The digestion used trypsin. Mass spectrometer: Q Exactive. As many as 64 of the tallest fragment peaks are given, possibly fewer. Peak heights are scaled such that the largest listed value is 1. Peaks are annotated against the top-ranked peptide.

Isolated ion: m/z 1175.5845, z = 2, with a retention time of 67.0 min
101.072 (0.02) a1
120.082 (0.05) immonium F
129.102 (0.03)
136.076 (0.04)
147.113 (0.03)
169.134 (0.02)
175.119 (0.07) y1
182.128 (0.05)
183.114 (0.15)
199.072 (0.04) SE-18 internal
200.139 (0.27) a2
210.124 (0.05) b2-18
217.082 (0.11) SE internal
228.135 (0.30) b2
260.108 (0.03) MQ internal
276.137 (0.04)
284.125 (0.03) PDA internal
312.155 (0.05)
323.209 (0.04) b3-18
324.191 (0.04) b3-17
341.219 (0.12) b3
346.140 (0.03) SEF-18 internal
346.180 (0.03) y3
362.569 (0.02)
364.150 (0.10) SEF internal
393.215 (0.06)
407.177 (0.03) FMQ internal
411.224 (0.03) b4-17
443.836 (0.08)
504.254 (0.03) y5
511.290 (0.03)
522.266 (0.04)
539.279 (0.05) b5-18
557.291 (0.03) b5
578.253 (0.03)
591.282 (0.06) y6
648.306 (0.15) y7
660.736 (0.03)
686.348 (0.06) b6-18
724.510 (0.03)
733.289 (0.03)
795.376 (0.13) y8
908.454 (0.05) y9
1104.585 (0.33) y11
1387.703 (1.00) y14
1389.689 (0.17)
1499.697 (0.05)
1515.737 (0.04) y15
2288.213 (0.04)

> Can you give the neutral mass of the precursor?
The neutral mass is 2349.154 Da, from (m/z − 1.00728) × 2.

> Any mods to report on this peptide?
None to report.

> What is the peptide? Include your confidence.
QVISEFMQPDAPVIFGSSAGNR
Match confidence: very high